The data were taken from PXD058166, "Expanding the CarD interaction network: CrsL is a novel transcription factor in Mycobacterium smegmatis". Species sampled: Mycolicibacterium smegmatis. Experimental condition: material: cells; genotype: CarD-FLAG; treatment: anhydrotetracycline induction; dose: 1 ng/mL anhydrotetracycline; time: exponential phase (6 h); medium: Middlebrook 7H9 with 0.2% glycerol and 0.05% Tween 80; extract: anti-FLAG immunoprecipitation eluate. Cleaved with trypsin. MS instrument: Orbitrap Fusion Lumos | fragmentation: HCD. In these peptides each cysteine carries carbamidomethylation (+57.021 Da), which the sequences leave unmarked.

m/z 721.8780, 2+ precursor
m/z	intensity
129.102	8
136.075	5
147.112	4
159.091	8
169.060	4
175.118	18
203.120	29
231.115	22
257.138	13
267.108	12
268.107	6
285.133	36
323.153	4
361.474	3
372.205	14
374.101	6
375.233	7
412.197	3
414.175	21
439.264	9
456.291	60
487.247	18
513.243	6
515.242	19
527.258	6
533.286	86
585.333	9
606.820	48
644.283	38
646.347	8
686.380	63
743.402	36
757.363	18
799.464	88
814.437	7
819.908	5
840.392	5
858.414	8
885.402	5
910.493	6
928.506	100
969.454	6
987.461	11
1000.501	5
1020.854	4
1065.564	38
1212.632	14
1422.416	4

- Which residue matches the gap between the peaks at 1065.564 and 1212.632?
  The residue matching the gap of 147.068 is phenylalanine (F), residue mass 147.068.

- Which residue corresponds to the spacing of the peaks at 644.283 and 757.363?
  The step is 113.080; leucine or isoleucine (L/I) has residue mass 113.084 and matches it.

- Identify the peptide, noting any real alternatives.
  MVFHEITEPAIR
How sure: near certain, 99%

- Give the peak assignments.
  y1 at 175.12, y4 at 456.29, y5 at 585.33, y6 at 686.38, y7 at 799.46, y8 at 928.51, y9 at 1065.56, y9++ at 533.29, y10 at 1212.63, y10++ at 606.82, b2 at 231.12, b4 at 515.24, b5 at 644.28, b6 at 757.36, b7 at 858.41, b8 at 987.46, y4-NH3 at 439.26, y8-H2O at 910.49, b8-H2O at 969.45, a2 at 203.12, a4 at 487.25, int. FH-CO at 257.14, int. HE at 267.11, int. FH at 285.13, int. FHE at 414.18, int. VFHE at 513.24, int. FHEI at 527.26

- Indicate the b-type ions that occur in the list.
  b2, b4, b5, b6, b7 and b8.

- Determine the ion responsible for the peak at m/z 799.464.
  m/z 799.464 is due to y7, that is, the last 7 residues (ITEPAIR), charge 1+.

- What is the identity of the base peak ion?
  The peak at m/z 928.506 is y8: the last 8 residues (EITEPAIR), charge 1+.